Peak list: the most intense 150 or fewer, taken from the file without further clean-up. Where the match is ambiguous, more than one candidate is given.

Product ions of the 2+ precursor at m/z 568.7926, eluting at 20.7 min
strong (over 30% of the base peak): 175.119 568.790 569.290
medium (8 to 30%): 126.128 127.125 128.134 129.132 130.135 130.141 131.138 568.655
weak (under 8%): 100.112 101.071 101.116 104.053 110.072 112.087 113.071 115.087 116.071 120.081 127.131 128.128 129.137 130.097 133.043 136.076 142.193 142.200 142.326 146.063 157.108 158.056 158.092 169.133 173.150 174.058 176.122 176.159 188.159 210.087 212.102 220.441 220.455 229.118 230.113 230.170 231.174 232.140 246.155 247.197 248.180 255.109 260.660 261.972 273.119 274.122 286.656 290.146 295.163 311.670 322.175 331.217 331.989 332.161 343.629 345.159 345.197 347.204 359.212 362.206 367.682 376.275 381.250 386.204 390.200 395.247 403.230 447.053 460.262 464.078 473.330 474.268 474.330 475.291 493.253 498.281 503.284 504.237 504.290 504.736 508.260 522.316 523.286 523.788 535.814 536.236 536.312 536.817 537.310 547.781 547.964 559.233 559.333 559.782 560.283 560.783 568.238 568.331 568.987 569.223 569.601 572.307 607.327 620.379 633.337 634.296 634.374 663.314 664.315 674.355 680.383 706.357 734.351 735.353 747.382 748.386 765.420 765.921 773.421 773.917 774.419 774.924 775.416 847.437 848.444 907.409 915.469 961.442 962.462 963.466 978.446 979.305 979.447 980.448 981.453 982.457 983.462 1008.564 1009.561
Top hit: [TMT6plex]-C[Carbamidomethyl]IC[Carbamidomethyl]AIDR - 0.99
Chemical formula: C43[13C]4H82N13[15N]O14S2
Calculated monoisotopic mass: 1135.5681 Da
Share of listed intensity explained: 71%
Cleavages seen: 6 of 6
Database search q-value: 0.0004
From protein: (Fe-S)-binding protein (DQK91_17340, A0A6P1ZEM3)
Location: 479-485
Neutral mass: 1135.571 Da
Cleavage: one end was not made by the enzyme
Assignments:
175.119,y1 +R
290.146,y2 +D
403.230,y3 +I
474.268,y4 +A
634.296,y5 +C[Carbamidomethyl]
747.382,y6 +I
390.200,b1 +[TMT6plex]-C[Carbamidomethyl]
503.284,b2 +I
663.314,b3 +C[Carbamidomethyl]
734.351,b4 +A
847.437,b5 +I
962.462,b6 +D
157.108,y1-H2O
158.092,y1-NH3
273.119,y2-NH3
386.204,y3-NH3
362.206,a1
475.291,a2
706.357,a4
559.782,precursor-H2O²⁺
568.790,precursor²⁺
229.118,internal ID
274.122,internal IC[Carbamidomethyl]
345.159,internal IC[Carbamidomethyl]A
112.087,Imm-R-NH3
133.043,Imm-C(cam)
230.170,intact tag
126.128,reporter
127.125,reporter
127.131,reporter
128.128,reporter
128.134,reporter
129.132,reporter
129.137,reporter
130.135,reporter
130.141,reporter
131.138,reporter
176.122,y1 iso1
231.174,intact tag iso1
504.290,b2 iso1
560.283,precursor-H2O²⁺ iso1
560.783,precursor-H2O²⁺ iso2
569.290,precursor²⁺ iso1
664.315,b3 iso1
735.353,b4 iso1
748.386,y6 iso1
848.444,b5 iso1
963.466,b6 iso1

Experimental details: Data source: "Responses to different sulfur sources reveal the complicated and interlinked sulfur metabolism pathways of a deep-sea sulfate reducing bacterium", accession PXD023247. Species sampled: Oceanidesulfovibrio marinus. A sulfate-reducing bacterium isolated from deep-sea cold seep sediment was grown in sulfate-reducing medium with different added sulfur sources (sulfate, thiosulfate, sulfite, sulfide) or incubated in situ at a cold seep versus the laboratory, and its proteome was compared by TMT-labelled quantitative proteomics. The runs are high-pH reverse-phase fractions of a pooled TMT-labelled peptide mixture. Recorded for this sample: run type: fraction series; strain: CS1; material: cells. Enzyme: trypsin. Mass spectrometer: Q Exactive Plus. Fragmentation method: HCD.